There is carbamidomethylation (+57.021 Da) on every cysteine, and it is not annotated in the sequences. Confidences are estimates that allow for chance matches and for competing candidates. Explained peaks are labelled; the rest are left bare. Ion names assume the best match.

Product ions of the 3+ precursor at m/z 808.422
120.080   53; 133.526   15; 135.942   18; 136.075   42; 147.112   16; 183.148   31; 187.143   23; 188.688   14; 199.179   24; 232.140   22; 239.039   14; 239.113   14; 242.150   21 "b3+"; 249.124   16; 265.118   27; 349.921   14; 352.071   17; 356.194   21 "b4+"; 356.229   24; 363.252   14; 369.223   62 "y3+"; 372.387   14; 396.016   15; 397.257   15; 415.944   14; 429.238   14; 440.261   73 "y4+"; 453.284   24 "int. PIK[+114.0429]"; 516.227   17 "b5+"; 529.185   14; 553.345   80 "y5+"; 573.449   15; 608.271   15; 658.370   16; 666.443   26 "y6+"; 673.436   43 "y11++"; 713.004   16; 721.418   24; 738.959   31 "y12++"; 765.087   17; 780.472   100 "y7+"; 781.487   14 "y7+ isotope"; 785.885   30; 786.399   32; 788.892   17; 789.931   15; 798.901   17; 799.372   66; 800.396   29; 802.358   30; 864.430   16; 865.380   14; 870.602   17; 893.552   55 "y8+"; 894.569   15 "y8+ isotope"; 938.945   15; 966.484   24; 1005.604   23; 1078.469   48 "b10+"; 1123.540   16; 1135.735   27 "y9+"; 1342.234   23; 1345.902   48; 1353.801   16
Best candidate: AGLNCSTENMPIK[+114.0429]INLIAPPR
ID confidence: 99%
Modifications: a diglycine remnant of ubiquitin on K13; Molecular formula: C103H175N31O32S2; Explained intensity: 39%; Protein's organism: Homo sapiens; Precursor neutral mass: 2422.244 Da

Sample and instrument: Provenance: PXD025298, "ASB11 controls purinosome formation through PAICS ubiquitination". Sample from Homo sapiens. The sample: material: kidney cells; treatment: proteasome inhibitor MG132; dose: 1 mM; time: 16 hours; medium: SILAC DMEM with 10% dialyzed fetal bovine serum; extract: K-ε-GG ubiquitin remnant peptide enrichment; method: SILAC (heavy Arg10/Lys6 vs light), Orbitrap Elite; silac mix: ASB11 overexpression (heavy) vs empty vector (light). The peptides result from digestion with trypsin. Fragment ions were generated by HCD.